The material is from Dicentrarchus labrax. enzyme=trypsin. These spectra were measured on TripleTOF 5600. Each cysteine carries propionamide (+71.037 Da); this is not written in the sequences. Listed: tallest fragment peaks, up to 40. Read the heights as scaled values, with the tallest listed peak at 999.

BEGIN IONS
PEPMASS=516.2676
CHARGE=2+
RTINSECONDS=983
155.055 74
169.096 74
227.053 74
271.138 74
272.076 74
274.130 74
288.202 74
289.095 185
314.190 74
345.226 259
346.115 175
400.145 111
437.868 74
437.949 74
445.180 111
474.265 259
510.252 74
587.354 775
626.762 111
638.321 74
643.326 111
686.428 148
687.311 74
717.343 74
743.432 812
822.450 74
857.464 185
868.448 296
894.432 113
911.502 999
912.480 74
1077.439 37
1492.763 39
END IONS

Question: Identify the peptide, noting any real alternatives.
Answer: {"CNGVLEGIR": 0.99}

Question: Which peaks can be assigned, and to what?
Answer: {"288.202": "y2+ +IR", "345.226": "y3+ +G", "474.265": "y4+ +E", "587.354": "y5+ +L", "686.428": "y6+ +V", "743.432": "y7+ +G", "289.095": "b2+ +CN", "346.115": "b3+ +G", "445.180": "b4+ +V", "687.311": "b6+ +LE", "271.138": "int(NGV)"}